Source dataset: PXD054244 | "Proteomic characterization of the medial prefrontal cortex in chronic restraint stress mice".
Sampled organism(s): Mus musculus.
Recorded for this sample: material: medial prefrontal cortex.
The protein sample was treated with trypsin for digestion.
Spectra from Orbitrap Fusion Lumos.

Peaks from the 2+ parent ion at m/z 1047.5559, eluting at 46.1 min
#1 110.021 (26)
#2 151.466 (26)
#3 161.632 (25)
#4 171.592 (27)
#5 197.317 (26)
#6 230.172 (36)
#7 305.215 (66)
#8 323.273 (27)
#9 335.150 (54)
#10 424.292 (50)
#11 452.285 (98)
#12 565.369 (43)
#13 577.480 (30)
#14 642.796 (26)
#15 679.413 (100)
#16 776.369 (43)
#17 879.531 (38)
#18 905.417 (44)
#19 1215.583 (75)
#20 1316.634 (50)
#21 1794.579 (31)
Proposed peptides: {"(tmtpro)-FLNVTPNVEVNVEC(cam)R": 0.99}
Mods: a TMTpro tag on the N-terminus and carbamidomethylation on C14
Formula: C85[13C]7H149N23[15N]2O28S
Theoretical neutral mass: 2093.0900 Da
Error: +3.5 ppm
Intensity explained: 70%
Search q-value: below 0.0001
From protein: Sodium/potassium-transporting ATPase subunit beta-2 (Atp1b2, P14231)
Species: Mus musculus
Residues whose order the peaks leave open: P6-V8, V10-E13, C14-R15
Ion assignments:
intact tag	305.215
y2	335.150
a1	424.292
b1	452.285
b2	565.369
b3	679.413
y6	776.369
b5	879.531
y7	905.417
y10	1215.583
y11	1316.634